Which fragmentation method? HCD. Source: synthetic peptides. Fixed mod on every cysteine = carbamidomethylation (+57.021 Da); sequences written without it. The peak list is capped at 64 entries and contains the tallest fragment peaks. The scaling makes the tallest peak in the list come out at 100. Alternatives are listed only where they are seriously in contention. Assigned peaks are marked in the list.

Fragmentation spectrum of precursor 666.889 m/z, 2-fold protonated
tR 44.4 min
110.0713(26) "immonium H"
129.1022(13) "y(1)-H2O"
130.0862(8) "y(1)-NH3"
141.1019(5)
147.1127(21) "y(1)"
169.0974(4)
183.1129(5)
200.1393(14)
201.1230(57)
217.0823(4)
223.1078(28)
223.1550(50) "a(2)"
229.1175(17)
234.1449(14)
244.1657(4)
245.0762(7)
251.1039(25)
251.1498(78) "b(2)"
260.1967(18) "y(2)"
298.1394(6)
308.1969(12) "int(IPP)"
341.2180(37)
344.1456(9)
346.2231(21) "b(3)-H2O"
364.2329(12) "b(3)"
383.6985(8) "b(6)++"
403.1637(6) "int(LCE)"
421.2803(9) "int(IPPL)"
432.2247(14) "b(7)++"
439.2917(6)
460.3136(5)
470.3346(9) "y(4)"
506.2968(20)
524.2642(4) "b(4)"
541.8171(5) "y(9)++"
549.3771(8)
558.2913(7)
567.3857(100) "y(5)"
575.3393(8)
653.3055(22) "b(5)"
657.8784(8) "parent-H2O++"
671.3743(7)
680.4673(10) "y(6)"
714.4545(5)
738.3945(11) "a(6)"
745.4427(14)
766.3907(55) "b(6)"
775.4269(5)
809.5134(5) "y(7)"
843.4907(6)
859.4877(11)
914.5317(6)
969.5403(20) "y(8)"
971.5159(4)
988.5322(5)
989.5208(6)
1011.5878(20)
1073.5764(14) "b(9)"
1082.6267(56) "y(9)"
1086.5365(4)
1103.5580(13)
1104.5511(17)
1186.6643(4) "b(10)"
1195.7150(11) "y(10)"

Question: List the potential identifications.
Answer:
1. HLLCEIPPLLK [99%]

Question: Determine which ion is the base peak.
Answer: The m/z 567.3857 peak is y(5), meaning the last 5 residues (PPLLK), charge 1+.

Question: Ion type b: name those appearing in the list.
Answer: b2, b3, b4, b5, b6, b7, b9 and b10.